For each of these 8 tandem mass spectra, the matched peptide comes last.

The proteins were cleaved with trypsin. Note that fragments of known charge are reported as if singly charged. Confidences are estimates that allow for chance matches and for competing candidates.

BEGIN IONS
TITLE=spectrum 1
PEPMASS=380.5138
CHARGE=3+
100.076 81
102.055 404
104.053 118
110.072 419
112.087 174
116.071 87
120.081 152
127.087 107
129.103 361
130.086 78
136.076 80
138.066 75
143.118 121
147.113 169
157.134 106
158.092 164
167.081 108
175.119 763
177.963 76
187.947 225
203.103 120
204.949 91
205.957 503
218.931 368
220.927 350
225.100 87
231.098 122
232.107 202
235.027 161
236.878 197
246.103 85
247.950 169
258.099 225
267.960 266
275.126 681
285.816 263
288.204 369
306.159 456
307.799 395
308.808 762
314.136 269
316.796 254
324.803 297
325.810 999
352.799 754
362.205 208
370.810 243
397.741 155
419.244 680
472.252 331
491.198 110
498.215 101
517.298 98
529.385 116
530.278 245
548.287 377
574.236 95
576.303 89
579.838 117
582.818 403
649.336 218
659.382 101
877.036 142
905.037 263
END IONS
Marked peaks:
175.119 y_1
275.126 b_2
419.244 y_3
306.159 y_2
110.072 immonium H
102.055 immonium E
548.287 y_4
530.278 y_4-18
649.336 y_5
112.087 immonium R-17
158.092 y_1-17
104.053 immonium M
491.198 b_4
574.236 b_5-18
246.103 b_4^2
138.066 b_2^2
Proposed sequence: HHSETELMR, probability 99%
Modifications: none
Precursor mass error: +0.6 ppm

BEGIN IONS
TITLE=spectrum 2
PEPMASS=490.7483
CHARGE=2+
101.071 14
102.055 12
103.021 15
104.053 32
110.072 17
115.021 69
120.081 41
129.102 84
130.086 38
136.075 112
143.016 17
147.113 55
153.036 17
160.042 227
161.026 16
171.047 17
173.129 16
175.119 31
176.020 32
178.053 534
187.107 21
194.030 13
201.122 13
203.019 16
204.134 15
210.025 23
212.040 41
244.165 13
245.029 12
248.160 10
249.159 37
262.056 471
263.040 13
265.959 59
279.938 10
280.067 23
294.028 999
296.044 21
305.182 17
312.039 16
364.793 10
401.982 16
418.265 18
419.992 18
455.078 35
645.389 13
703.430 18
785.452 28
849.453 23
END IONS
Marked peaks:
129.102 y_1-18
147.113 y_1
130.086 y_1-17
104.053 immonium M
785.452 y_8-64
849.453 y_8
418.265 y_4
305.182 y_3
201.122 y_2-17
645.389 y_6
Proposed sequence: MGM[+15.9949]NIISAK, probability 85%; else M[+15.9949]GMNIISAK, probability 5%
Localization is not certain.
Modifications: oxidation on M3
Precursor mass error: -1.0 ppm

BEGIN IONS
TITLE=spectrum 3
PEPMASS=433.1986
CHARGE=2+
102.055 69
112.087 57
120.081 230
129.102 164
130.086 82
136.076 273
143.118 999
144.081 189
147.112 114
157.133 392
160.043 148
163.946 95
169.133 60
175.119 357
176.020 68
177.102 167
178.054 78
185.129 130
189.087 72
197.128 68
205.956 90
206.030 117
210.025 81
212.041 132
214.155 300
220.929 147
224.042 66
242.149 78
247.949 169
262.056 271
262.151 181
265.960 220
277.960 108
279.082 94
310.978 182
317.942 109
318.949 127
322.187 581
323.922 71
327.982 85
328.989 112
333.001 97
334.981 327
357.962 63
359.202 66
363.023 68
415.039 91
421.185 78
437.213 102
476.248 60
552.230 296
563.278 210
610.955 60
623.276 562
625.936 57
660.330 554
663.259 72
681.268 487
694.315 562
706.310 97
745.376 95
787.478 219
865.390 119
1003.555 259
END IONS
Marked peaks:
681.268 y_5
157.133 a_2
175.119 y_1
552.230 y_4
185.129 b_2
865.390 parent
421.185 y_3
663.259 y_5-18
102.055 immonium E
112.087 immonium R-17
Proposed sequence: ALEMMDR, probability 90%
Modifications: none
Precursor mass error: -0.8 ppm

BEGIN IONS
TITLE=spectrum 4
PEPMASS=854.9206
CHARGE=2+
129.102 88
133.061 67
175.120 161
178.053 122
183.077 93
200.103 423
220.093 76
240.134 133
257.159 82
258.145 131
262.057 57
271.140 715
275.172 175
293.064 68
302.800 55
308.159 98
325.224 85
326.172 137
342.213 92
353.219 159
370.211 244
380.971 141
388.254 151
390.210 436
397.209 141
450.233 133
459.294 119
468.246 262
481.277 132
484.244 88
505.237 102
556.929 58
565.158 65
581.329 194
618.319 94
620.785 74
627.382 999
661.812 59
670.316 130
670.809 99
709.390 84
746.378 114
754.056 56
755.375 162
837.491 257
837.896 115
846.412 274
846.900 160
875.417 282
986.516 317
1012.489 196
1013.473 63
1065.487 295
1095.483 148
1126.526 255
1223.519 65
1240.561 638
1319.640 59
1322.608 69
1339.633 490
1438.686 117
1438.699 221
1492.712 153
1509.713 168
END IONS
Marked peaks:
271.140 b_3
1240.561 y_10
1339.633 y_11
390.210 y_3
200.103 b_2
875.417 y_7
846.412 parent-17^2
1126.526 y_9
370.211 b_4
1438.699 y_12
1012.489 y_8
755.375 y_13^2
175.120 y_1
1492.712 y_13-17
670.316 y_11^2
746.378 y_6
505.237 y_4
618.319 y_5
183.077 b_2-17
342.213 a_4
620.785 y_10^2
1322.608 y_11-17
1319.640 b_12
661.812 y_11-17^2
Proposed sequence: AQAVVNNHEQLDSQR, probability 99%
Modifications: none
Precursor mass error: -1.3 ppm

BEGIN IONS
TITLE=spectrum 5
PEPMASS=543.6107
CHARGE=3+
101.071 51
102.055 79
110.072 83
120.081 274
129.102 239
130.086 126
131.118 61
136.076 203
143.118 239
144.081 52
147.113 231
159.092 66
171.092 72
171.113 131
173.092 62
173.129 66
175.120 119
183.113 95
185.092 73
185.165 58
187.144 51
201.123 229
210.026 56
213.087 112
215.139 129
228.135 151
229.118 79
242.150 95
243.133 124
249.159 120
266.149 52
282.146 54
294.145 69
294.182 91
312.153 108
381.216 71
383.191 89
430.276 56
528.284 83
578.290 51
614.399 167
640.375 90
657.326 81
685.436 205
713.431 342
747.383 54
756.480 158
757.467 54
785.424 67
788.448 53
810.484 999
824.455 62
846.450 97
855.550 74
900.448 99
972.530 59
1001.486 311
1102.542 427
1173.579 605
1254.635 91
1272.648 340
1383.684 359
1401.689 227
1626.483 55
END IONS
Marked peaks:
1173.579 y_10
1102.542 y_9
1383.684 y_12-18
1272.648 y_11
1001.486 y_8
120.081 immonium F
129.102 y_1-18
147.113 y_1
1401.689 y_12
228.135 b_3
130.086 y_1-17
900.448 y_7
1254.635 y_11-18
294.182 y_2
528.284 y_4
657.326 y_5
102.055 immonium E
381.216 y_3
785.424 y_6
578.290 y_10-18^2
Proposed sequence: GGLEVATTDKEFSFK, probability 99%
Modifications: none
Precursor mass error: +0.6 ppm

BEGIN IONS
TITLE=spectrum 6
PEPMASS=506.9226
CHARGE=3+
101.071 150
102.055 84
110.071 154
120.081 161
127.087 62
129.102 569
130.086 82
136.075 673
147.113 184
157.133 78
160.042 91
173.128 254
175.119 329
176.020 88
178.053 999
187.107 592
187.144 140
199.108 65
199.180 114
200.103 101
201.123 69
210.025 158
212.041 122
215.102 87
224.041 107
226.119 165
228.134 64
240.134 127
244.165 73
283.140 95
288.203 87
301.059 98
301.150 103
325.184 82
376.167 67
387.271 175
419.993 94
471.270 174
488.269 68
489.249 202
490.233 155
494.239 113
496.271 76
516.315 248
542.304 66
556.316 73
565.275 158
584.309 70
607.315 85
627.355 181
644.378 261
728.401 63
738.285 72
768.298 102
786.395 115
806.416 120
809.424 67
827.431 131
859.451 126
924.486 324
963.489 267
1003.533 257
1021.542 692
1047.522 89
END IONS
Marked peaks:
187.107 a_2
175.119 y_1
644.378 y_5
516.315 y_4
627.355 y_5-17
387.271 y_3
101.071 immonium Q
859.451 y_7
1047.522 y_9
288.203 y_2
215.102 b_2
102.055 immonium E
Proposed sequence: DVEKGMSQQEVLR, probability 99%
Modifications: none
Precursor mass error: -3.2 ppm

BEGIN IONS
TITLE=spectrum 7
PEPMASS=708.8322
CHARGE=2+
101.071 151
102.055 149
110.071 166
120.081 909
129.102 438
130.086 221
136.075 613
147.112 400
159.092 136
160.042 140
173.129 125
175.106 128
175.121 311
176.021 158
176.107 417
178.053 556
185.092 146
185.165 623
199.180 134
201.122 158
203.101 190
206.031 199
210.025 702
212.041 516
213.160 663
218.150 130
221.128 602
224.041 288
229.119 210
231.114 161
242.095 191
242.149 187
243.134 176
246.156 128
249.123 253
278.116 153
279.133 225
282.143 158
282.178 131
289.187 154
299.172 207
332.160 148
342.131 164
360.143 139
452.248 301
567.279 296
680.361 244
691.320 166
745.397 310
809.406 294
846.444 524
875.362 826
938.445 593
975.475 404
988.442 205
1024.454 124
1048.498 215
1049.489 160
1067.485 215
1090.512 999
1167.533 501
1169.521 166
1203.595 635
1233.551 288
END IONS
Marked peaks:
120.081 immonium F
136.075 immonium Y
221.128 a_2
938.445 y_8
129.102 y_1-18
147.112 y_1
452.248 y_4
567.279 y_5
809.406 y_7
249.123 b_2
680.361 y_6
130.086 y_1-17
1067.485 y_9
342.131 int(TEE-18)
231.114 b_2-18
1049.489 y_9-18
201.122 y_2-17
289.187 y_3
102.055 immonium E
332.160 b_3-18
360.143 int(TEE)
218.150 y_2
Proposed sequence: FTTEEEIDYAAK, probability 99%
Modifications: none
Precursor mass error: +3.0 ppm

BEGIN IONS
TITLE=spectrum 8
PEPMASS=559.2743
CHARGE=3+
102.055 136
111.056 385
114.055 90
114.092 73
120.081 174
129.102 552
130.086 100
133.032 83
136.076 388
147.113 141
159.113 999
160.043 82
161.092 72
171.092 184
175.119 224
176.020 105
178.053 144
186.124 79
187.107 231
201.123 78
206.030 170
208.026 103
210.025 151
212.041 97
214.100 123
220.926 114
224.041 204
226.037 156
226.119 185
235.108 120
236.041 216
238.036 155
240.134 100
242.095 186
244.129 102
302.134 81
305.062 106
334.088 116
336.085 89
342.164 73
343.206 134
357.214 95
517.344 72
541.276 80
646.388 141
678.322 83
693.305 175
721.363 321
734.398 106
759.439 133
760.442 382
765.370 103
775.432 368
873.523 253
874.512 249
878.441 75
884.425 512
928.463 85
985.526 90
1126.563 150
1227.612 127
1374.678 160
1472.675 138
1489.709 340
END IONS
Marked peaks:
159.113 a_2
884.425 y_7
136.076 immonium Y
1489.709 y_12
721.363 y_6
187.107 b_2
175.119 y_1
120.081 immonium F
1374.678 y_11
1126.563 y_9
1472.675 y_12-17
343.206 y_3
1227.612 y_10
302.134 b_3
541.276 y_5-17
Proposed sequence: SVDFTNKYYNTPAR, probability 99%
Modifications: none
Precursor mass error: +0.5 ppm